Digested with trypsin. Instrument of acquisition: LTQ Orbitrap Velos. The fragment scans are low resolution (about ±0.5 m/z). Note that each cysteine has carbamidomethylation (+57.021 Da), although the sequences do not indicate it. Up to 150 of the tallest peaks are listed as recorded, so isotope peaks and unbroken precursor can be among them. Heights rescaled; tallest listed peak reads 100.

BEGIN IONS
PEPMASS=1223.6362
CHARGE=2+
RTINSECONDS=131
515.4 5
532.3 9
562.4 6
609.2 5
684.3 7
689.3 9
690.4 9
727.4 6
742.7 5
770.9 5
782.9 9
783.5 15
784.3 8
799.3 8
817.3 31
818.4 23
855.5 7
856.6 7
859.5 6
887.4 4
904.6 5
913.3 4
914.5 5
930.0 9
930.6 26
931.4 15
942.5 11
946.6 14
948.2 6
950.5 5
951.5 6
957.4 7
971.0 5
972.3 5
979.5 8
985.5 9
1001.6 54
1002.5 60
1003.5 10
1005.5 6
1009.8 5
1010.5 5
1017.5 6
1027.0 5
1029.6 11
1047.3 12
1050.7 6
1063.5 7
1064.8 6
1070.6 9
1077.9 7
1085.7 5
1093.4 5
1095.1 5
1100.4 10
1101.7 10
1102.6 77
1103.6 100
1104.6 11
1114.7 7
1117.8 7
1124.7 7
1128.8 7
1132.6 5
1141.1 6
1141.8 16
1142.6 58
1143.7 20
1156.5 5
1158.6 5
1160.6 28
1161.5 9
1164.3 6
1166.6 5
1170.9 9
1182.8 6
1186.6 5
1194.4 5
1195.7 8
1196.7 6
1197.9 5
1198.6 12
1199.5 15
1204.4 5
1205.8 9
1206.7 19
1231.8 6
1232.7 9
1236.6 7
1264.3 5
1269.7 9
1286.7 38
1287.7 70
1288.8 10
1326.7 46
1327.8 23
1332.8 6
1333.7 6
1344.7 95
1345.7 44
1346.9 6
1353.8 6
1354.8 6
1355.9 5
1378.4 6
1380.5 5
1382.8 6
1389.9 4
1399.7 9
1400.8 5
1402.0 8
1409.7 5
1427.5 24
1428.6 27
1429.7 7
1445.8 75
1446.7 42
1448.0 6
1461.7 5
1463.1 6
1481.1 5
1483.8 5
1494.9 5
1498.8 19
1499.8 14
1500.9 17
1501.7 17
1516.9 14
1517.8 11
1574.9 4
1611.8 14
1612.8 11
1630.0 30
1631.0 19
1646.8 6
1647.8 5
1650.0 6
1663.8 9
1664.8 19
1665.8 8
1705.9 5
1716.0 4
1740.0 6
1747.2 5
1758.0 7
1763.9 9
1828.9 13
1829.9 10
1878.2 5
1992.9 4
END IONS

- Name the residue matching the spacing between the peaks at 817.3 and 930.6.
  The residue mass of leucine or isoleucine (L/I) is 113.1, which matches the gap of 113.3.

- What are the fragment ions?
  689.3 y6, 817.3 y7 +Q, 930.6 y8 +I, 1001.6 y9 +A, 1102.6 y10 +T, 1286.7 y12 +AL, 1399.7 y13 +I, 1500.9 y14 +T, 1663.8 y15 +Y, 684.3 b7, 783.5 b8 +V, 946.6 b9 +Y, 1160.6 b11 +TI, 1231.8 b12 +A, 1344.7 b13 +L, 1445.8 b14 +T, 1516.9 b15 +A, 1630.0 b16 +I, 1758.0 b17 +Q, 1828.9 b18 +A, 1198.6 y11-NH3, 1269.7 y12-NH3, 1382.8 y13-NH3, 1483.8 y14-NH3, 1646.8 y15-NH3, 1029.6 b10-H2O, 1142.6 b11-H2O, 1326.7 b13-H2O, 1498.8 b15-H2O, 1740.0 b17-H2O, 1132.6 a11, 784.3 b8 13C, 1143.7 b11-H2O 13C, 1161.5 b11 13C, 1327.8 b13-H2O 13C, 1345.7 b13 13C, 1400.8 y13 13C, 1446.7 b14 13C, 1499.8 b15-H2O 13C, 1501.7 y14 13C, 1517.8 b15 13C, 1631.0 b16 13C, 1647.8 y15-NH3 13C, 1829.9 b18 13C

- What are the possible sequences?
  GALVDDIVYTIALTAIQASQQQQ
Est. probability: 0.99

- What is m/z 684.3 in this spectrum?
  Identity of m/z 684.3: b7 - the first 7 residues (GALVDDI), charge 1+.

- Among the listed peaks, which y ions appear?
  y6, y7, y8, y9, y10, y12, y13, y14 and y15.

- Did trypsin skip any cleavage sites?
  No site was missed.